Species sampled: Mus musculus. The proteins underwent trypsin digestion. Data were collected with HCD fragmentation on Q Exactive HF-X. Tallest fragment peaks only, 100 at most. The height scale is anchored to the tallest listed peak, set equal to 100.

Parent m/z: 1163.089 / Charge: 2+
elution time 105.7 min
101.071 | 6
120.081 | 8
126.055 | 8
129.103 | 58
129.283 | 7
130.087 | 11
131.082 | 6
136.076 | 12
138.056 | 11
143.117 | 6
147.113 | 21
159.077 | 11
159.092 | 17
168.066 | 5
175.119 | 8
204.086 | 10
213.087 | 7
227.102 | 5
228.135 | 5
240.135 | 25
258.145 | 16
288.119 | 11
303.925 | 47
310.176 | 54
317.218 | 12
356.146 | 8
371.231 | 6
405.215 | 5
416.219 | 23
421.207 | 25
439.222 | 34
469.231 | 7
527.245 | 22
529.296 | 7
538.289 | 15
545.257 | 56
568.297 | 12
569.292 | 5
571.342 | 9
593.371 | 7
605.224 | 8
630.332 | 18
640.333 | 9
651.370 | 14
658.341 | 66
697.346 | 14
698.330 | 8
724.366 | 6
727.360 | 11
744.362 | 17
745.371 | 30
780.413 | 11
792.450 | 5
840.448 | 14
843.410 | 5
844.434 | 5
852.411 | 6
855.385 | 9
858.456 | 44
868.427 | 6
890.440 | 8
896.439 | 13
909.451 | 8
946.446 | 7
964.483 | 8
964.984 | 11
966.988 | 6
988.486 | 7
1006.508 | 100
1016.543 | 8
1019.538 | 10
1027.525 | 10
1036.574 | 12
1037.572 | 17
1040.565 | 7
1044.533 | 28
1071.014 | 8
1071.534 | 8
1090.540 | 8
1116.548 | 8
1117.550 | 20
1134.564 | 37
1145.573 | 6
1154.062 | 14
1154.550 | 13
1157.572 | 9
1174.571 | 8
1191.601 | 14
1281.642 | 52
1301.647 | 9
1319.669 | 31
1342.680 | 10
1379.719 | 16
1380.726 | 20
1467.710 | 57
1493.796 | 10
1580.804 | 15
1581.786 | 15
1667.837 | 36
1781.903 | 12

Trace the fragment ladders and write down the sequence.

Taking the precursor at m/z 1163.089 with its charge of 2+, we get a neutral mass of 2324.163 Da.

y-ion ladder, read starting at the C-terminus, from H2O plus a proton (19.018):
y1 147.113: +128.095 = K
y2 310.176: +163.063 = Y
y3 439.222: +129.046 = E
y4 538.289: +99.067 = V
y5 651.370: +113.081 = L/I
y6 780.413: +129.043 = E
y7 909.451: +129.038 = E
y8 1006.508: +97.057 = P
y9 1134.564: +128.056 = Q
y10 1281.642: +147.078 = F
y11 1467.710: +186.068 = W
y12 1580.804: +113.094 = L/I
y13 1667.837: +87.033 = S
Final y -> MH+: 657.33 = an unresolved gap

b ladder, starting at 1.007 for a proton, read from the N-terminus:
b2 159.077: +158.070 = a gap consistent with A + S, or G + T
b3 288.119: +129.042 = E
b4 416.219: +128.100 = K
b5 545.257: +129.038 = E
b6 658.341: +113.084 = L/I
b7 745.371: +87.030 = S
b8 858.456: +113.085 = L/I
b9 1044.533: +186.077 = W
b10 1191.601: +147.068 = F
b11 1319.669: +128.068 = Q

What the steps support is <gap 158.070>EKELSLWFQPEELVEYK; they leave the rest open. Mass does not tell L from I, so L stands for either.

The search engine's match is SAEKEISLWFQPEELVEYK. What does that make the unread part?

158.070 Da is SA, whose residues add up to 158.069.
Peptide mass: 2324.158 Da (calculated).

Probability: 99%
Ions assigned:
y(1): 147.113
y(2): 310.176
y(3): 439.222
y(4): 538.289
y(5): 651.370
y(6): 780.413
y(7): 909.451
y(8): 1006.508
y(9): 1134.564
y(10): 1281.642
y(11): 1467.710
y(12): 1580.804
y(13): 1667.837
y(16)++: 1019.538
b(2): 159.077
b(3): 288.119
b(4): 416.219
b(5): 545.257
b(6): 658.341
b(7): 745.371
b(8): 858.456
b(9): 1044.533
b(10): 1191.601
b(11): 1319.669
y(1)-H2O: 129.103
y(1)-NH3: 130.087
y(3)-H2O: 421.207
y(8)-H2O: 988.486
y(9)-H2O: 1116.548
y(9)-NH3: 1117.550
b(5)-H2O: 527.245
b(6)-H2O: 640.333
b(7)-H2O: 727.360
b(8)-H2O: 840.448
b(9)-NH3: 1027.525
b(10)-NH3: 1174.571
b(11)-H2O: 1301.647
a(2): 131.082
a(9): 1016.543
precursor-H2O++: 1154.062
internal-PE: 227.102
internal-EK-H2O: 240.135
internal-EK: 258.145
internal-PEE: 356.146
internal-KEI: 371.231
internal-PEEL: 469.231
internal-PEELV: 568.297
Imm-Q: 101.071
Imm-F: 120.081
Imm-Y: 136.076
Imm-W: 159.092